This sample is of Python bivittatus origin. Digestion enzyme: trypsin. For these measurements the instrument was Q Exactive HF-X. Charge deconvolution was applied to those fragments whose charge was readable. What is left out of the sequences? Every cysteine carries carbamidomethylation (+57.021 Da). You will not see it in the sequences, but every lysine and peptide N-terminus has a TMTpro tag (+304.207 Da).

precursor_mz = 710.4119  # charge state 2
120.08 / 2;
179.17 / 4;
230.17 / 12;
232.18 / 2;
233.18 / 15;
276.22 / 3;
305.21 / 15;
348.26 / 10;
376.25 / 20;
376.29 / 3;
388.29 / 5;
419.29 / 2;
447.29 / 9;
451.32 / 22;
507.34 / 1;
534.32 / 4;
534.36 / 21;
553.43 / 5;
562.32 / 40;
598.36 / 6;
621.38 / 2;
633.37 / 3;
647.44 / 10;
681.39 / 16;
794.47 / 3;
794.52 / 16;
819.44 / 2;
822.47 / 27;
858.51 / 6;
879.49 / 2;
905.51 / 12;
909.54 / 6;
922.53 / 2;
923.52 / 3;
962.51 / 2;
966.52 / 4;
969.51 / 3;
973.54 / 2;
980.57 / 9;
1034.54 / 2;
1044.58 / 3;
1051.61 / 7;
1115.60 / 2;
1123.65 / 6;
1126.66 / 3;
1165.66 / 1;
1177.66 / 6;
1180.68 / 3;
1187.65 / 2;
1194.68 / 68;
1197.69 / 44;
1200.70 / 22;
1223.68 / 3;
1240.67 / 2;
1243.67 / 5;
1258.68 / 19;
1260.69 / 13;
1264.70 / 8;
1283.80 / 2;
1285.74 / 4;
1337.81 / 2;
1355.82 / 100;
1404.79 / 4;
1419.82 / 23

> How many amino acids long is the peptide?
7 residues in total.

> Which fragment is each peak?
451.32 (y1) | 598.36 (y2) | 858.51 (y4) | 973.54 (y5) | 1044.58 (y6) | 376.25 (b1) | 447.29 (b2) | 562.32 (b3) | 822.47 (b5) | 969.51 (b6) | 534.36 (y2-CH4SO) | 647.44 (y3-CH4SO) | 794.52 (y4-CH4SO) | 909.54 (y5-CH4SO) | 980.57 (y6-CH4SO) | 905.51 (b6-CH4SO) | 348.26 (a1) | 419.29 (a2) | 534.32 (a3) | 794.47 (a5) | 1419.82 (parent) | 120.08 (immonium F) | 305.21 (cleaved tag)

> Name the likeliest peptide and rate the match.
* AADFLM(ox)K 0.99

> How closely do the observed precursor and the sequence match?
That is an error of +0.3 ppm, since the calculated m/z is 710.4117.